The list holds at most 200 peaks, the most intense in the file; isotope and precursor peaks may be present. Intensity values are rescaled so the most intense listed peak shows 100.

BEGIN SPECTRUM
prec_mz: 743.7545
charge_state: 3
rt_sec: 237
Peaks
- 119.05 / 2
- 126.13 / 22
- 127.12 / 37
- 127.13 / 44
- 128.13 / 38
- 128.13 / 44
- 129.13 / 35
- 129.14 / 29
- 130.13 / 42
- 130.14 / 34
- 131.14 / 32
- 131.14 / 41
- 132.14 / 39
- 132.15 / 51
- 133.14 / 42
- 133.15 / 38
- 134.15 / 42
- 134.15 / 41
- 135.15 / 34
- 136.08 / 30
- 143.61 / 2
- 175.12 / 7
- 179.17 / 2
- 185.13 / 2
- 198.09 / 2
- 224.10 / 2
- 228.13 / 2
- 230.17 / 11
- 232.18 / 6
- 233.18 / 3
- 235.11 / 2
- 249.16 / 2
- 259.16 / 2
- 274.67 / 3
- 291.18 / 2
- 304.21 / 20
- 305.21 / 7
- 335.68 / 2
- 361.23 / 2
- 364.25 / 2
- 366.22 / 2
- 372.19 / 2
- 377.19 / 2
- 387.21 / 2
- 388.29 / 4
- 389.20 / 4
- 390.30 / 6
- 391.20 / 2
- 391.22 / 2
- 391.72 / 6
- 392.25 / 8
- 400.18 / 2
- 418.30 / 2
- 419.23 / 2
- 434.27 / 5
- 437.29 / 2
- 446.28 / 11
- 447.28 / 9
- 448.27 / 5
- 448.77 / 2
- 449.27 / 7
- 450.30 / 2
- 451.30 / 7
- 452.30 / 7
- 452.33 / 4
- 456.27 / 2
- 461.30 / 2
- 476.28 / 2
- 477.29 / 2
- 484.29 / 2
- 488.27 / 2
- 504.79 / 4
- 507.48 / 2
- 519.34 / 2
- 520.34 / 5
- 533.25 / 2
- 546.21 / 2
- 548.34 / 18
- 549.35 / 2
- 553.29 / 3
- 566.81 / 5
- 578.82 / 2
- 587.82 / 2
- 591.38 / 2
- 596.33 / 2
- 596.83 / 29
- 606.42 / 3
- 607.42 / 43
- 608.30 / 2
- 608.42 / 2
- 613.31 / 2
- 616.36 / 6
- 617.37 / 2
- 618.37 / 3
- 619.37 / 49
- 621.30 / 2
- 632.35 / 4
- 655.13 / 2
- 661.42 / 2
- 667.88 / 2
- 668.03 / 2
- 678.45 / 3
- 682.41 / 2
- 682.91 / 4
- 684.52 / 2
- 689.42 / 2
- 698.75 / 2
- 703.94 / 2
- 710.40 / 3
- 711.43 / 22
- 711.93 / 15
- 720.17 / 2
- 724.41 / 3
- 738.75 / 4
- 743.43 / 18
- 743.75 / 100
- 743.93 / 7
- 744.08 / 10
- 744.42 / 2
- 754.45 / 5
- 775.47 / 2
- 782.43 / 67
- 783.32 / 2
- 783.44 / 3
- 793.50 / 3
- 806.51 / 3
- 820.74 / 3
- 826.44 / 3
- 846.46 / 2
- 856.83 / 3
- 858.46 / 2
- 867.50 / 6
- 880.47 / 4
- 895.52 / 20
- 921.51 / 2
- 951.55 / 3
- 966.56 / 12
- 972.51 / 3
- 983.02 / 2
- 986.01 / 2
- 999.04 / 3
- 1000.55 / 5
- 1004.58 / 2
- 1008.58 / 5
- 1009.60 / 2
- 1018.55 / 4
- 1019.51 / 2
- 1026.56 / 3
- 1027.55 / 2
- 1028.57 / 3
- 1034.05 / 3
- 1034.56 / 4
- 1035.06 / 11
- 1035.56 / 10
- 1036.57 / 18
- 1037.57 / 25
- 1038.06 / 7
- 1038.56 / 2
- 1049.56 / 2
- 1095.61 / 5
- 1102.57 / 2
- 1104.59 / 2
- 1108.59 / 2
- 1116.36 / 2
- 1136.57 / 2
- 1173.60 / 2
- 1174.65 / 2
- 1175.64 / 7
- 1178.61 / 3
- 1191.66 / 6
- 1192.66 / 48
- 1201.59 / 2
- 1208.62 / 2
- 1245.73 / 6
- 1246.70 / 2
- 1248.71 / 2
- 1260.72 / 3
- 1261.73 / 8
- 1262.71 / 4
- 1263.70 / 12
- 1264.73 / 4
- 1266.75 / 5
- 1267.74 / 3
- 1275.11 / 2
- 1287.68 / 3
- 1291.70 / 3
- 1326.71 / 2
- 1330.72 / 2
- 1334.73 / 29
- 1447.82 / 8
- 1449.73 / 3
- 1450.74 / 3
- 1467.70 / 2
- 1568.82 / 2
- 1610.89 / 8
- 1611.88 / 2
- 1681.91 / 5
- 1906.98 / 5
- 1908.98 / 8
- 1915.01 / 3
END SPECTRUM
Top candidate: (+304.21)-GVSAYLSRPSPFDLFIR
Match probability: 85%
Modified residues: a TMTpro tag on the N-terminus
Molecular formula: C98[13C]7H162N24[15N]2O27
Calculated mass: 2228.2278 Da
Precursor mass error: +6.2 ppm
Share of listed intensity explained: 59%
Cleavages seen: 9 of 16
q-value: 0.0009
Peak identities: 743.75 precursor+++, 782.43 b5, 132.15 reporter, 619.37 b4, 128.13 reporter, 127.13 reporter, 133.14 reporter, 134.15 reporter, 130.13 reporter, 134.15 reporter, 131.14 reporter, 132.14 reporter, 128.13 reporter, 133.15 reporter, 127.12 reporter, 129.13 reporter, 135.15 reporter, 130.14 reporter, 131.14 reporter, 136.08 imm. Y, 129.14 reporter, 1334.73 y11, 126.13 reporter, 895.52 b6, 548.34 b3, 744.08 precursor+++ 13C, 1610.89 y13, 1447.82 y12, 175.12 y1, 305.21 whole tag, 754.45 a5, 520.34 a3, 1681.91 b13, 724.41 y12++, 783.44 b5 13C, 618.37 b9++, 710.40 b11++, 591.38 a4, 1611.88 y13 13C, 744.42 precursor+++ 13C2, 667.88 y11++, 461.30 b2

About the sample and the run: Sample organism: Homo sapiens. Recorded for this sample: run type: fraction series; material: spinal cord tissue; extract: high-pH reversed-phase peptide fraction; fraction: 05. Digestion of the proteins employed trypsin. Data were collected with HCD fragmentation on Orbitrap Astral.